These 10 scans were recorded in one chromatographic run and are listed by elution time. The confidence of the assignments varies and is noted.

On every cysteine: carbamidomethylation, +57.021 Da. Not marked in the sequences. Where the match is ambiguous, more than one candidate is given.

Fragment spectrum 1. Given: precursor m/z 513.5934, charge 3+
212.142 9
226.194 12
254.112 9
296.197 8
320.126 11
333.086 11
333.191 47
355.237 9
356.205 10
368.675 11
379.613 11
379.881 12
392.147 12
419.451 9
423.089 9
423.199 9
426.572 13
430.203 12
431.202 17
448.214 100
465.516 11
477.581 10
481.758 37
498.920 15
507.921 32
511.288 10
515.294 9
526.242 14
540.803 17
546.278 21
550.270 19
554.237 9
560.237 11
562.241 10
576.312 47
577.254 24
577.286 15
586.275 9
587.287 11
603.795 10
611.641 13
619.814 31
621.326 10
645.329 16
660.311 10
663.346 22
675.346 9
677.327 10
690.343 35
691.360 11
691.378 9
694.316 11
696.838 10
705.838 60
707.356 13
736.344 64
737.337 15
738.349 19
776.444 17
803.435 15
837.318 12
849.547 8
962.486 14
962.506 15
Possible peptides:
1. KGDFELLCKDGTR	99%
PTMs: only the fixed ones
Precursor mass error: +1.6 ppm
Share of listed intensity explained: 55%
Fragment assignments:
mz,ion
320.126,int(GDF)
333.191,y3
368.675,y6²⁺
392.147,int(DFE)
430.203,b4-H2O
448.214,b4
481.758,y8²⁺
507.921,p-NH3³⁺
546.278,b9²⁺
560.237,b5-NH3
576.312,y5
577.254,b5
603.795,b10²⁺
619.814,y10²⁺
677.327,y11²⁺
690.343,b6
696.838,y12-H2O²⁺
705.838,y12²⁺
736.344,y6
803.435,b7
962.506,y8

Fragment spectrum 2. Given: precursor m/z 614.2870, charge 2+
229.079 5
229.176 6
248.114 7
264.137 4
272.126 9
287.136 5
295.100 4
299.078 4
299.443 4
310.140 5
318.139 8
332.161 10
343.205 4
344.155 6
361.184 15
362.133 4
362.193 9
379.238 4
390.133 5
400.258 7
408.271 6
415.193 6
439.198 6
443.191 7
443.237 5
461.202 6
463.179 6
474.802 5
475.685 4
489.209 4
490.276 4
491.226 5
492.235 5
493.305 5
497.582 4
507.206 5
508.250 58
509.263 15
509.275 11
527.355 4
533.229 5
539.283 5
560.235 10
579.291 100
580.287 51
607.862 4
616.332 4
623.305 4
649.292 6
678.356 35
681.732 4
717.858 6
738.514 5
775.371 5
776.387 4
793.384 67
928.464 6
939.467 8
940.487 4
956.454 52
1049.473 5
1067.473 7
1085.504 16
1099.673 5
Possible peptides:
1. AAEYDVAFGER	99%
PTMs: none
Precursor mass error: +2.2 ppm
Share of listed intensity explained: 54%
Fragment assignments:
mz,ion
272.126,b3
287.136,y2-NH3
344.155,y3-NH3
361.184,y3
491.226,y4-NH3
508.250,y4
579.291,y5
649.292,b6
678.356,y6
775.371,y7-H2O
793.384,y7
956.454,y8
1067.473,y9-H2O
1085.504,y9

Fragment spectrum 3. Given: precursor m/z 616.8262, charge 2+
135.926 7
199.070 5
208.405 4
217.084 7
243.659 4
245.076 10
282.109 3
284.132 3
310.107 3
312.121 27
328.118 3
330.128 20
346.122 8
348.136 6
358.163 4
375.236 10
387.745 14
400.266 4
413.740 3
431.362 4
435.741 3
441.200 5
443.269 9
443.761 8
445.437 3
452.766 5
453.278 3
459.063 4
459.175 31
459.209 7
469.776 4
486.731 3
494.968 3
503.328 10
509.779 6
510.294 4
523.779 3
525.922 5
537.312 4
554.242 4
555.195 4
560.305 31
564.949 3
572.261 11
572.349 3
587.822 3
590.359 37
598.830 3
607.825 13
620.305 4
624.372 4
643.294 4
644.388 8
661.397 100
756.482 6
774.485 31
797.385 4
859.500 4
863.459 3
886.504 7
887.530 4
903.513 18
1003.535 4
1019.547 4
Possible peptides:
1. (+42.01)-ATDELASKLSR	99%
PTMs: acetylation on the N-terminus
Precursor mass error: -2.4 ppm
Share of listed intensity explained: 75%
Fragment assignments:
mz,ion
199.070,int(TD-H2O)
217.084,int(TD)
245.076,int(DE)
312.121,b3-H2O
330.128,b3
346.122,int(TDE)
358.163,int(DEL)
375.236,y3
387.745,y7²⁺
443.269,y8-H2O²⁺
443.761,y8-NH3²⁺
459.175,b4
459.209,int(TDEL)
503.328,y4
509.779,y9²⁺
554.242,b5-H2O
560.305,y10²⁺
572.261,b5
572.349,y5-H2O
590.359,y5
607.825,p-H2O²⁺
643.294,b6
661.397,y6
756.482,y7-H2O
774.485,y7
886.504,y8-NH3
903.513,y8

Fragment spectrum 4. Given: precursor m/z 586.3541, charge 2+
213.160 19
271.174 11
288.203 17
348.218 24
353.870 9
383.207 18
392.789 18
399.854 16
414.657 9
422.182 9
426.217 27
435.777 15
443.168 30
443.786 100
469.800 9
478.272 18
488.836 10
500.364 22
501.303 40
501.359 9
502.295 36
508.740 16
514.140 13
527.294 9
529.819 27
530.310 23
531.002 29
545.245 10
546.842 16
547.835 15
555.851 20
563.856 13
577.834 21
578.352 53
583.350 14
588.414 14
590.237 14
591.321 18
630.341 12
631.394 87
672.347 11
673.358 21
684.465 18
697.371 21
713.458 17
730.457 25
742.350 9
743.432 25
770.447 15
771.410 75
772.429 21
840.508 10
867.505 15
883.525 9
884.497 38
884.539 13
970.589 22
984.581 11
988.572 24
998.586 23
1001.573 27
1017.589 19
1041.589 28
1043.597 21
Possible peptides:
1. IGDRVMVLIR	99%
PTMs: none
Precursor mass error: +2.5 ppm
Share of listed intensity explained: 38%
Fragment assignments:
mz,ion
271.174,y2-NH3
288.203,y2
443.786,y7²⁺
500.364,y4
501.303,y8²⁺
529.819,y9²⁺
577.834,p-NH3²⁺
631.394,y5
672.347,b6
730.457,y6
771.410,b7
884.497,b8
984.581,y8-NH3
1001.573,y8
1041.589,y9-NH3

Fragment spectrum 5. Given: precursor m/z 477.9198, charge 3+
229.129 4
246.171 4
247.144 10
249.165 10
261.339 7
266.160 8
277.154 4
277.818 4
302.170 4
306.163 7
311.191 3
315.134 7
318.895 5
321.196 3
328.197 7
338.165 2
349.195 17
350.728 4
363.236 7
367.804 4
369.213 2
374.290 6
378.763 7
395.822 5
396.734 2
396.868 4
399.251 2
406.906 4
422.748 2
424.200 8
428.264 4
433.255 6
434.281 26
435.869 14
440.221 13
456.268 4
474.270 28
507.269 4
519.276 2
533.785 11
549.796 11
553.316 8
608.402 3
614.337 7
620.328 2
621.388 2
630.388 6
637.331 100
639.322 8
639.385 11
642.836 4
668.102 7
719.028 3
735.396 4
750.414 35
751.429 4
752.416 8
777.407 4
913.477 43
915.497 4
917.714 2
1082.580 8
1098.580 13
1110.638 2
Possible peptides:
1. FWGKYLYEVAR	99%
PTMs: none
Precursor mass error: +2.0 ppm
Share of listed intensity explained: 48%
Fragment assignments:
mz,ion
229.129,y2-NH3
277.154,int(YL)
306.163,a2
328.197,y3-NH3
440.221,int(YLY)
474.270,y4
519.276,b4
549.796,y9²⁺
637.331,y5
642.836,y10²⁺
750.414,y6
777.407,b6-H2O
913.477,y7
1098.580,y9

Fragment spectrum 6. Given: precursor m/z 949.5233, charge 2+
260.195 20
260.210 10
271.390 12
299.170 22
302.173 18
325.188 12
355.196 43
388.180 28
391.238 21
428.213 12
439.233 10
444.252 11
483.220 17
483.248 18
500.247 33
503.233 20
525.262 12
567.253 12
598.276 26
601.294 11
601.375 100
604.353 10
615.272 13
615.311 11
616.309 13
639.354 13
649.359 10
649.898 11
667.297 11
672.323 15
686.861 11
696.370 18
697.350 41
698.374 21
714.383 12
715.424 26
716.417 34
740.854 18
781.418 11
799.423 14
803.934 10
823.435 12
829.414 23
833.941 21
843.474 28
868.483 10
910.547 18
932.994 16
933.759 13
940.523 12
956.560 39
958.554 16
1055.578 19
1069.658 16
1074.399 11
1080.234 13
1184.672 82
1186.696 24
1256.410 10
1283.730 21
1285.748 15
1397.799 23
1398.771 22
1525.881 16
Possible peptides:
1. TISAQNVDILQNPLMIK	99%
PTMs: none
Precursor mass error: -1.2 ppm
Share of listed intensity explained: 51%
Fragment assignments:
mz,ion
260.195,y2
302.173,b3
325.188,int(NPL)
355.196,b4-H2O
391.238,y3
483.248,b5-H2O
598.276,b6-NH3
601.375,y5
615.311,b6
696.370,b7-H2O
697.350,b7-NH3
714.383,b7
715.424,y6
829.414,b8
833.941,y15-NH3²⁺
843.474,y7
940.523,p-H2O²⁺
956.560,y8
1055.578,b10
1069.658,y9
1184.672,y10
1283.730,y11
1397.799,y12

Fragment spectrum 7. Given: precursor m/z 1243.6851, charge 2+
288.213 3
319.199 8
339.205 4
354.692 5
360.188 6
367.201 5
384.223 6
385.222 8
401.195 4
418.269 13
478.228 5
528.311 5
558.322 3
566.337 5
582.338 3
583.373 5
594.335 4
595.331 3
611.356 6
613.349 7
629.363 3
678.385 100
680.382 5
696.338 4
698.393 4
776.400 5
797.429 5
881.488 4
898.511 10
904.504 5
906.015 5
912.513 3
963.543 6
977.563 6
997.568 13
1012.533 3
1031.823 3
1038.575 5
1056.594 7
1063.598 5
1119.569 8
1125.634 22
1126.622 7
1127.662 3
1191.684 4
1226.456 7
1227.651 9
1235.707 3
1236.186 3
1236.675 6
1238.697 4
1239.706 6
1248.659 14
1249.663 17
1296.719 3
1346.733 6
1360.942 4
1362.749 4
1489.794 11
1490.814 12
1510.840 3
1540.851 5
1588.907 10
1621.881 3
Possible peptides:
1. GNVINISSLVGAIGQSQAVPYVATK	99%
PTMs: none
Precursor mass error: +0.6 ppm
Share of listed intensity explained: 57%
Fragment assignments:
mz,ion
319.199,y3
367.201,b4-NH3
384.223,b4
418.269,y4
594.335,b6-NH3
611.356,b6
678.385,y6
680.382,b7-H2O
698.393,b7
881.488,b9-NH3
898.511,b9
997.568,b10
1063.598,y10
1125.634,b12
1238.697,b13
1239.706,b13 isotope
1248.659,y12
1249.663,y12 isotope
1489.794,y15
1510.840,b16
1588.907,y16
1621.881,b17-NH3

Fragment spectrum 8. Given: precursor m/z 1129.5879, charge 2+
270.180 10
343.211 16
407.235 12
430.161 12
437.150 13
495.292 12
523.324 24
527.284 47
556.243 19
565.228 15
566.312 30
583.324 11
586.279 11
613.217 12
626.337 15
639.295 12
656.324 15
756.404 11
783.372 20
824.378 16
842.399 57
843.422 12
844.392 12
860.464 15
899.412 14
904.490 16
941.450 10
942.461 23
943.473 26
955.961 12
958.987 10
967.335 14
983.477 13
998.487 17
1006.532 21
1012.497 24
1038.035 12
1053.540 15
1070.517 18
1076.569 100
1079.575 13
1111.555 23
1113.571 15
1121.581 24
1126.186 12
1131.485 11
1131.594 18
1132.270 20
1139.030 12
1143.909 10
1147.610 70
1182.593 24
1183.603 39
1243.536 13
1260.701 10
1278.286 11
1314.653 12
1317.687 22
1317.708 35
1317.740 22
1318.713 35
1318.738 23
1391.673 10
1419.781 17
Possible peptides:
1. IVEGQDAEVGLAPWQVMLFR	90%
PTMs: none
Precursor mass error: +2.1 ppm
Share of listed intensity explained: 39%
Fragment assignments:
mz,ion
270.180,int(VGL)
527.284,b5
566.312,y4
824.378,b8-H2O
842.399,b8
941.450,b9
958.987,y17²⁺
998.487,b10
1076.569,y8
1111.555,b11
1147.610,y9
1182.593,b12
1260.701,y10
1317.708,y11
1318.713,y11 isotope

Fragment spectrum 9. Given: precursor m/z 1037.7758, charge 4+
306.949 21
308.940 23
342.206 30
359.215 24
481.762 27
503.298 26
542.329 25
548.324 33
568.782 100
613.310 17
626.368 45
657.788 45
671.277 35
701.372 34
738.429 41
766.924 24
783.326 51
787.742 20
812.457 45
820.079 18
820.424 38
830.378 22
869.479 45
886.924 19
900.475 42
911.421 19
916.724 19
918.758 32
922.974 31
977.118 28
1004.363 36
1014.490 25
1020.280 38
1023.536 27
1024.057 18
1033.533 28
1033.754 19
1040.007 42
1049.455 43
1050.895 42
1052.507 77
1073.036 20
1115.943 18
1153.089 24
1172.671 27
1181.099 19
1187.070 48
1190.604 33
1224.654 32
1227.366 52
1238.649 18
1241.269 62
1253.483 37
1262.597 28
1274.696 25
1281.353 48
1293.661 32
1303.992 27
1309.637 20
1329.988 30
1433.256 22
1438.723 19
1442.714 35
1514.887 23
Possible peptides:
1. MLLADQDQSWKEEVVAMQSWLQGPLKASCLYGQLPK	60%
Fragment assignments:
mz,ion
542.329,y5
568.782,y10²⁺
886.924,b15²⁺
1023.536,y18²⁺
1033.533,p-NH3⁴⁺
1153.089,y20²⁺
1442.714,b25²⁺

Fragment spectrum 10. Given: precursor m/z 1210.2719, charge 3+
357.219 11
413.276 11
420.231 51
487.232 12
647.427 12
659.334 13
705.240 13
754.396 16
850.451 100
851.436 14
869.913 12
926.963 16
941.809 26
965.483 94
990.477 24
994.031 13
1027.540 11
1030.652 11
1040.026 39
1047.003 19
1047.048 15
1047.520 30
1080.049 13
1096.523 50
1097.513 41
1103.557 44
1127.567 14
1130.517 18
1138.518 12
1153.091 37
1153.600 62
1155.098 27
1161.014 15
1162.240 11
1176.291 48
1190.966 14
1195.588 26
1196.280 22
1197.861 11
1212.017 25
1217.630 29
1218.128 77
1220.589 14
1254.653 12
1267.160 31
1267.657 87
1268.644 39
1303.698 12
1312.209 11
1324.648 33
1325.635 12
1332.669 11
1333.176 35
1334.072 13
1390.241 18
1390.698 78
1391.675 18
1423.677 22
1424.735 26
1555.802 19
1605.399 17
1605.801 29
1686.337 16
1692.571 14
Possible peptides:
1. KQCDQFVTEYEPVLIEILVEVMDPSFVCLK	90%
PTMs: only the fixed ones
Precursor mass error: +0.7 ppm
Share of listed intensity explained: 49%
Fragment assignments:
mz,ion
420.231,y3
850.451,y7
965.483,y8
990.477,b16²⁺
994.031,y17-H2O²⁺
1047.003,b17²⁺
1096.523,y9
1103.557,b18²⁺
1153.091,b19²⁺
1153.600,b19²⁺ isotope
1195.588,y10
1217.630,b20²⁺
1218.128,b20²⁺ isotope
1267.160,b21²⁺
1267.657,b21²⁺ isotope
1324.648,y11
1332.669,b22²⁺
1333.176,b22²⁺ isotope
1423.677,y12

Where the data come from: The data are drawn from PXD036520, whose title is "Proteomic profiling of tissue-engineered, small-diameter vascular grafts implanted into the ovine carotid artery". The analysed material came from Ovis aries. Enzyme used for proteolysis: trypsin. Mass spectrometer: timsTOF Pro.